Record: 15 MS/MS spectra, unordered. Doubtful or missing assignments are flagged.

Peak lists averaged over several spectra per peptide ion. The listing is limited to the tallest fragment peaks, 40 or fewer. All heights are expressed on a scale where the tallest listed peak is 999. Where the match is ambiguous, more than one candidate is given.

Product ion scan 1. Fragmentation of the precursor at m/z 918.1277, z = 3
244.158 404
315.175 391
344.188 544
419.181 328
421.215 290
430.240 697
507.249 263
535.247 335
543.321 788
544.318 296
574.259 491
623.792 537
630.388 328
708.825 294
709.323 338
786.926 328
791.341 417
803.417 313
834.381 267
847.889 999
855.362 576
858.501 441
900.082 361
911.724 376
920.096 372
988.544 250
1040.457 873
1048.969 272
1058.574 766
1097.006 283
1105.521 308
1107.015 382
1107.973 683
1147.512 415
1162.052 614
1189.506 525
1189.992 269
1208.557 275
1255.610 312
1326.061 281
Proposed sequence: RPASNM[Oxidation]DPYVVTSM[Oxidation]IAETTIIWKP
Certainty: highly likely, 85%
From protein: Glutamine synthetase root isozyme 3 (GLN4, P38561); Protein positions: 333-356; Species: Zea mays
Peaks accounted for:
| m/z | ion |
|---|---|
| 244.158 | y2 |
| 430.240 | y3 |
| 543.321 | y4 |
| 858.501 | y7 |
| 1058.574 | y9 |
| 803.417 | y14^2 |
| 1147.512 | b10 |
| 574.259 | b10^2 |
| 623.792 | b11^2 |
| 791.341 | b14^2 |
| 847.889 | b15^2 |
| 1048.969 | b19^2 |
| 1105.521 | b20^2 |
| 1162.052 | b21^2 |
| 708.825 | b13-H2O^2 |
| 709.323 | b13-NH3^2 |
| 1040.457 | b19-NH3^2 |
| 1097.006 | b20-NH3^2 |
| 315.175 | int(WK) |
| 544.318 | y4 isotope |

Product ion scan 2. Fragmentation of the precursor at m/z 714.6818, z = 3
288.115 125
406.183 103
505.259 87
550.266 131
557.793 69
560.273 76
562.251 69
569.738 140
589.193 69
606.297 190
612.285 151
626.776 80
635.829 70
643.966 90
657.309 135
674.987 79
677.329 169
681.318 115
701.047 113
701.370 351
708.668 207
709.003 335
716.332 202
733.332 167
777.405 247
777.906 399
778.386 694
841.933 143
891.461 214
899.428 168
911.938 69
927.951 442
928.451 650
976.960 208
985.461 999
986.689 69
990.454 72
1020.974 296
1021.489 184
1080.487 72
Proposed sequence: TADGDEGGK[Acetyl]HQLITATVSDGK
Certainty: almost certain, 99%
Peaks accounted for:
| m/z | ion |
|---|---|
| 406.183 | y4 |
| 505.259 | y5 |
| 606.297 | y6 |
| 677.329 | y7 |
| 778.386 | y8 |
| 891.461 | y9 |
| 777.405 | y15^2 |
| 841.933 | y16^2 |
| 899.428 | y17^2 |
| 927.951 | y18^2 |
| 985.461 | y19^2 |
| 657.309 | y19^3 |
| 1020.974 | y20^2 |
| 288.115 | b3 |
| 589.193 | b6 |
| 569.738 | b11^2 |
| 733.332 | b14^2 |
| 557.793 | y11-H2O^2 |
| 976.960 | y19-NH3^2 |
| 708.668 | p-H2O^3 |
| 709.003 | p-NH3^3 |
| 777.906 | y15^2 isotope |
| 928.451 | y18^2 isotope |
| 1021.489 | y20^2 isotope |

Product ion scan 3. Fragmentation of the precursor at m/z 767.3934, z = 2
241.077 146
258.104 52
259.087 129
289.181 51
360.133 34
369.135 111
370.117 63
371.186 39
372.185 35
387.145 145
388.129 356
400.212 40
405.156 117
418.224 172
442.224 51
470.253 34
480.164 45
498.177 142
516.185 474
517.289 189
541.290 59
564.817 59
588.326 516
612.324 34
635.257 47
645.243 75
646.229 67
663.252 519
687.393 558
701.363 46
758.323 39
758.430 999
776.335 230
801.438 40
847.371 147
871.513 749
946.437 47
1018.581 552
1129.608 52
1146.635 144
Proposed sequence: [Acetyl]-SEEQFLAVAVEAAK
Certainty: almost certain, 99%
Peaks accounted for:
| m/z | ion |
|---|---|
| 289.181 | y3 |
| 418.224 | y4 |
| 517.289 | y5 |
| 588.326 | y6 |
| 687.393 | y7 |
| 758.430 | y8 |
| 871.513 | y9 |
| 1018.581 | y10 |
| 1146.635 | y11 |
| 259.087 | b2 |
| 388.129 | b3 |
| 516.185 | b4 |
| 663.252 | b5 |
| 776.335 | b6 |
| 847.371 | b7 |
| 946.437 | b8 |
| 400.212 | y4-H2O |
| 1129.608 | y11-NH3 |
| 564.817 | y11-H2O^2 |
| 241.077 | b2-H2O |
| 370.117 | b3-H2O |
| 498.177 | b4-H2O |
| 645.243 | b5-H2O |
| 646.229 | b5-NH3 |
| 758.323 | b6-H2O |
| 360.133 | a3 |
| 635.257 | a5 |
| 258.104 | int(EQ) |
| 369.135 | int(EEQ-H2O) |
| 371.186 | int(AVEA) |
| 387.145 | int(EEQ) |

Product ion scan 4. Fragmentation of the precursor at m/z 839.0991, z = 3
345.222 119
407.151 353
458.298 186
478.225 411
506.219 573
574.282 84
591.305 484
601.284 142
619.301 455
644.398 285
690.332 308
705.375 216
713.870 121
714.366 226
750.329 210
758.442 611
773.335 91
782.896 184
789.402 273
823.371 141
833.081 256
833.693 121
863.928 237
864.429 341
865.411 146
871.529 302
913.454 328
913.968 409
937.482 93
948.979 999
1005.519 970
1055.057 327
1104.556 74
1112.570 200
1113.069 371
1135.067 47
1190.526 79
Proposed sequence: SGFDVLAVYHPDDEVINSVIVAR
Certainty: almost certain, 99%
Peaks accounted for:
| m/z | ion |
|---|---|
| 345.222 | y3 |
| 458.298 | y4 |
| 644.398 | y6 |
| 758.442 | y7 |
| 871.529 | y8 |
| 713.870 | y13^2 |
| 863.928 | y15^2 |
| 913.454 | y16^2 |
| 948.979 | y17^2 |
| 1005.519 | y18^2 |
| 1055.057 | y19^2 |
| 1112.570 | y20^2 |
| 407.151 | b4 |
| 506.219 | b5 |
| 619.301 | b6 |
| 690.332 | b7 |
| 789.402 | b8 |
| 773.335 | b14^2 |
| 601.284 | b6-H2O |
| 478.225 | a5 |
| 591.305 | a6 |
| 833.081 | p-H2O^3 |
| 864.429 | y15^2 isotope |
| 913.968 | y16^2 isotope |
| 1113.069 | y20^2 isotope |

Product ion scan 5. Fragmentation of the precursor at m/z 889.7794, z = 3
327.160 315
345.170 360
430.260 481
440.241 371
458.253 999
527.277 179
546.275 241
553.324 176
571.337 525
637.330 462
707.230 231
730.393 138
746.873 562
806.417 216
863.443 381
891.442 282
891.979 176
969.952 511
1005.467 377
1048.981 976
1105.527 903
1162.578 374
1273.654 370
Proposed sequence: SGSLIISAC[Carbamidomethyl]GFDSVPAELGFLFHSR
Certainty: highly likely, 90%
Peaks accounted for:
| m/z | ion |
|---|---|
| 546.275 | y4 |
| 806.417 | y6 |
| 863.443 | y7 |
| 1273.654 | y11 |
| 637.330 | y11^2 |
| 969.952 | y17^2 |
| 1005.467 | y18^2 |
| 1048.981 | y19^2 |
| 1105.527 | y20^2 |
| 345.170 | b4 |
| 458.253 | b5 |
| 571.337 | b6 |
| 327.160 | b4-H2O |
| 440.241 | b5-H2O |
| 553.324 | b6-H2O |
| 430.260 | a5 |

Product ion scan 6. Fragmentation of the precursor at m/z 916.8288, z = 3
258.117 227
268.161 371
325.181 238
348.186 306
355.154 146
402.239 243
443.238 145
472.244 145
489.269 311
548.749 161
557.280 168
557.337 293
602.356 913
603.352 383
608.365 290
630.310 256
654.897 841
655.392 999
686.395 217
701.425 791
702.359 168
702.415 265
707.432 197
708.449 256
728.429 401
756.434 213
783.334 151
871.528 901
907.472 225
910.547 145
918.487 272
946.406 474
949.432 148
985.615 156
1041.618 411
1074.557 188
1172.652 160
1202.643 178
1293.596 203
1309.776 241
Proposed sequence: TFVPGQSNN[Deamidated]AYIFPGLGLGLVISGAVR
Certainty: about even, 60%
Alternatives: TFVPGQSN[Deamidated]NAYIFPGLGLGLVISGAVR (less likely, 25%)
From protein: NADP-dependent malic enzyme, chloroplastic (MOD1, P16243); Protein positions: 529-555; Species: Zea mays
Peaks accounted for for the leading candidate:
| m/z | ion |
|---|---|
| 402.239 | y4 |
| 489.269 | y5 |
| 602.356 | y6 |
| 701.425 | y7 |
| 871.528 | y9 |
| 1041.618 | y11 |
| 654.897 | y14^2 |
| 728.429 | y15^2 |
| 348.186 | b3 |
| 630.310 | b6 |
| 946.406 | b9 |
| 1293.596 | b12 |
| 472.244 | y5-NH3 |
| 268.161 | int(PGL) |
| 325.181 | int(PGLG) |
| 603.352 | y6 isotope |
| 655.392 | y14^2 isotope |

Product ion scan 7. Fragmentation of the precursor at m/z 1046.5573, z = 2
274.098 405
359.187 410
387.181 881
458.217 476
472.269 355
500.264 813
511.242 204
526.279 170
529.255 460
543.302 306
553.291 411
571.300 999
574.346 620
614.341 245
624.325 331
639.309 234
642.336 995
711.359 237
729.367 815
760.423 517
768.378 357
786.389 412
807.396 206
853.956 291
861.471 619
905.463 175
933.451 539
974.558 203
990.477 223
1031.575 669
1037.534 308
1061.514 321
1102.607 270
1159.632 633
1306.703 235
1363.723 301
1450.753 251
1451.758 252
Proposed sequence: TGDIIAASGFGAGLTWGSAIVK
Certainty: almost certain, 99%
Peaks accounted for:
| m/z | ion |
|---|---|
| 574.346 | y6 |
| 760.423 | y7 |
| 861.471 | y8 |
| 974.558 | y9 |
| 1031.575 | y10 |
| 1102.607 | y11 |
| 1159.632 | y12 |
| 1306.703 | y13 |
| 1363.723 | y14 |
| 1450.753 | y15 |
| 274.098 | b3 |
| 387.181 | b4 |
| 500.264 | b5 |
| 571.300 | b6 |
| 642.336 | b7 |
| 729.367 | b8 |
| 786.389 | b9 |
| 933.451 | b10 |
| 990.477 | b11 |
| 1061.514 | b12 |
| 543.302 | y11-NH3^2 |
| 553.291 | b6-H2O |
| 624.325 | b7-H2O |
| 711.359 | b8-H2O |
| 768.378 | b9-H2O |
| 359.187 | a4 |
| 472.269 | a5 |
| 614.341 | a7 |
| 905.463 | a10 |
| 1037.534 | p-H2O^2 |
| 1451.758 | y15 isotope |

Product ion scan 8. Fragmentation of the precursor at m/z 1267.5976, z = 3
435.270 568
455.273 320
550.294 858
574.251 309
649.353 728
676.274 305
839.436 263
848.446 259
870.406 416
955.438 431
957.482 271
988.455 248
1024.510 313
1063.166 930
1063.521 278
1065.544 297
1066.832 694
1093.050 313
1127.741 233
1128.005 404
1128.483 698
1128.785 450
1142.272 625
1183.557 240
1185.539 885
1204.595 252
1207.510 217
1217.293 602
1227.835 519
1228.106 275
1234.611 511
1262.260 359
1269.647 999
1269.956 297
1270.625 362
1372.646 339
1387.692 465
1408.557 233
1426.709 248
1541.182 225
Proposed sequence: TEEITQDDQFLIIAC[Carbamidomethyl]DGIWDC[Carbamidomethyl]LTSQQAVDFIR
Certainty: highly likely, 90%
Peaks accounted for:
| m/z | ion |
|---|---|
| 435.270 | y3 |
| 550.294 | y4 |
| 649.353 | y5 |
| 848.446 | y7 |
| 1063.521 | y9 |
| 1128.005 | y19^2 |
| 574.251 | b5 |
| 1207.510 | b10 |
| 1426.709 | y24-NH3^2 |
| 1541.182 | y26-H2O^2 |

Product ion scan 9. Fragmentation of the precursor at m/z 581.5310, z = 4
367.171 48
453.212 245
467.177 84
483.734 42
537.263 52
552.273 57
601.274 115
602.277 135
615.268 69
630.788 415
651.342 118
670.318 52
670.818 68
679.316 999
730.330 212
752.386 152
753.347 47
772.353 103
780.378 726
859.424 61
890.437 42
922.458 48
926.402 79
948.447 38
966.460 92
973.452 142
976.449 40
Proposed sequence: SLLHEAEWPGMVDKETEHSK
Certainty: highly likely, 90%
Peaks accounted for:
| m/z | ion |
|---|---|
| 601.274 | y5 |
| 730.330 | y6 |
| 973.452 | y8 |
| 602.277 | y10^2 |
| 630.788 | y11^2 |
| 679.316 | y12^2 |
| 453.212 | y12^3 |
| 772.353 | y13^2 |
| 651.342 | b6 |
| 780.378 | b7 |
| 966.460 | b8 |
| 483.734 | b8^2 |
| 670.318 | y12-H2O^2 |
| 670.818 | y12-NH3^2 |
| 948.447 | b8-H2O |
| 752.386 | a7 |
| 467.177 | int(HEAE) |

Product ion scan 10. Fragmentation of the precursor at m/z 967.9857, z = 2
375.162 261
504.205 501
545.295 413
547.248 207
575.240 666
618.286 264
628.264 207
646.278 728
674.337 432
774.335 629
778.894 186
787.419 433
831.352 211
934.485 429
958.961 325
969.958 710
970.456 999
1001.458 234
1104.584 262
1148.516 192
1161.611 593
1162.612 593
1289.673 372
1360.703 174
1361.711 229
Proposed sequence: TC[Carbamidomethyl]IEAAQGGLFLEELQR
Certainty: almost certain, 99%
Peaks accounted for:
| m/z | ion |
|---|---|
| 545.295 | y4 |
| 674.337 | y5 |
| 787.419 | y6 |
| 934.485 | y7 |
| 1104.584 | y9 |
| 1161.611 | y10 |
| 1289.673 | y11 |
| 1360.703 | y12 |
| 375.162 | b3 |
| 504.205 | b4 |
| 575.240 | b5 |
| 646.278 | b6 |
| 774.335 | b7 |
| 831.352 | b8 |
| 1001.458 | b10 |
| 1148.516 | b11 |
| 628.264 | b6-H2O |
| 547.248 | a5 |
| 618.286 | a6 |
| 958.961 | p-H2O^2 |
| 1162.612 | y10 isotope |
| 1361.711 | y12 isotope |

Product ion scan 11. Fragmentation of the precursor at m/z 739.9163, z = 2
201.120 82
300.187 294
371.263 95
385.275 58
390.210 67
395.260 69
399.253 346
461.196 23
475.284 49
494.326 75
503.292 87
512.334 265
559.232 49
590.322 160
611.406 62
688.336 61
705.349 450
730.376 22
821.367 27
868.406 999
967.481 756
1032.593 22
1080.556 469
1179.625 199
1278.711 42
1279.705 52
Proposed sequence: SLVVLVYN[Deamidated]SLGWK
Certainty: almost certain, 99%
Peaks accounted for:
| m/z | ion |
|---|---|
| 390.210 | y3 |
| 503.292 | y4 |
| 590.322 | y5 |
| 705.349 | y6 |
| 868.406 | y7 |
| 967.481 | y8 |
| 1080.556 | y9 |
| 1179.625 | y10 |
| 1278.711 | y11 |
| 201.120 | b2 |
| 300.187 | b3 |
| 399.253 | b4 |
| 512.334 | b5 |
| 611.406 | b6 |
| 494.326 | b5-H2O |
| 371.263 | a4 |
| 475.284 | int(VLVY) |
| 1279.705 | y11 isotope |

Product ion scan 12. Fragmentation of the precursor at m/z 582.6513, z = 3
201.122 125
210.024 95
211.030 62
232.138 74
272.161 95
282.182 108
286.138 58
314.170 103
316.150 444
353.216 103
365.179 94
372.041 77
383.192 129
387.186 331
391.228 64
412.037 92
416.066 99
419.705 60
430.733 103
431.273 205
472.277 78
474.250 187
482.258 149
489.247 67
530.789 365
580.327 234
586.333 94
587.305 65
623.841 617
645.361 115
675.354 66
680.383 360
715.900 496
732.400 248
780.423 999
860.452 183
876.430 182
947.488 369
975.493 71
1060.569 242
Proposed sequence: SVEALSVLSQSVDAKGR
Certainty: almost certain, 99%
Peaks accounted for:
| m/z | ion |
|---|---|
| 232.138 | y2 |
| 431.273 | y4 |
| 645.361 | y6 |
| 732.400 | y7 |
| 860.452 | y8 |
| 430.733 | y8^2 |
| 947.488 | y9 |
| 474.250 | y9^2 |
| 1060.569 | y10 |
| 530.789 | y10^2 |
| 580.327 | y11^2 |
| 623.841 | y12^2 |
| 680.383 | y13^2 |
| 715.900 | y14^2 |
| 780.423 | y15^2 |
| 316.150 | b3 |
| 387.186 | b4 |
| 587.305 | b6 |
| 482.258 | b5-H2O |
| 201.122 | int(LS) |
| 272.161 | int(ALS) |
| 286.138 | int(VDA) |
| 314.170 | int(EAL) |

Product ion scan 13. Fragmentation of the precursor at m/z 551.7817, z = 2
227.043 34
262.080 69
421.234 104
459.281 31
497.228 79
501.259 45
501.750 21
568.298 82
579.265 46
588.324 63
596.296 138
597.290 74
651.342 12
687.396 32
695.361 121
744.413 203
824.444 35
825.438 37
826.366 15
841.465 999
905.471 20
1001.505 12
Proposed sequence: TC[Carbamidomethyl]PGVENVVK
Certainty: almost certain, 99%
Peaks accounted for:
| m/z | ion |
|---|---|
| 459.281 | y4 |
| 588.324 | y5 |
| 687.396 | y6 |
| 744.413 | y7 |
| 841.465 | y8 |
| 421.234 | y8^2 |
| 1001.505 | y9 |
| 501.259 | y9^2 |
| 262.080 | b2 |
| 824.444 | y8-NH3 |
| 497.228 | int(PGVEN) |
| 596.296 | int(PGVENV) |
| 597.290 | int(PGVENV) isotope |

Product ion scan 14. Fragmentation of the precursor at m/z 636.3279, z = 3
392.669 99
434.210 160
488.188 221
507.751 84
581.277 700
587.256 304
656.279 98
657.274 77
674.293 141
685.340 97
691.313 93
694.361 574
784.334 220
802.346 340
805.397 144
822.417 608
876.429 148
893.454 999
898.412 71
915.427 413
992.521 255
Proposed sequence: TEQEVSQLVAQLFQMR
Certainty: almost certain, 99%
Peaks accounted for:
| m/z | ion |
|---|---|
| 434.210 | y3 |
| 581.277 | y4 |
| 694.361 | y5 |
| 822.417 | y6 |
| 893.454 | y7 |
| 992.521 | y8 |
| 488.188 | b4 |
| 587.256 | b5 |
| 674.293 | b6 |
| 802.346 | b7 |
| 915.427 | b8 |
| 805.397 | y6-NH3 |
| 876.429 | y7-NH3 |
| 656.279 | b6-H2O |
| 784.334 | b7-H2O |
| 657.274 | b6-H2O isotope |

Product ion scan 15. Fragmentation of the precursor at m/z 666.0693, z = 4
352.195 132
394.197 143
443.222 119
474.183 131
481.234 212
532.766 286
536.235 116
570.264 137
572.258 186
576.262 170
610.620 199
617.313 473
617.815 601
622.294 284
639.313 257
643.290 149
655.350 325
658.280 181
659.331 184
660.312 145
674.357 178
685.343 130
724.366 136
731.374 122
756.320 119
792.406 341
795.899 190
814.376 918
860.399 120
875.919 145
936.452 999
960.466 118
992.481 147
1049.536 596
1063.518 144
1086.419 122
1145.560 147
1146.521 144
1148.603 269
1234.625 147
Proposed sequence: TLHEWFPC[Carbamidomethyl]EN[Deamidated]LGIAAEHGYFLR
Certainty: almost certain, 99%
Peaks accounted for:
| m/z | ion |
|---|---|
| 655.350 | y5 |
| 792.406 | y6 |
| 992.481 | y8 |
| 1063.518 | y9 |
| 617.313 | y11^2 |
| 731.374 | y13^2 |
| 795.899 | y14^2 |
| 875.919 | y15^2 |
| 352.195 | b3 |
| 481.234 | b4 |
| 814.376 | b6 |
| 536.235 | b8^2 |
| 658.280 | b10^2 |
| 1146.521 | y19-H2O^2 |
| 617.815 | y11^2 isotope |

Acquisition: Organism of origin: Zea mays. Method used for fragmentation: CID.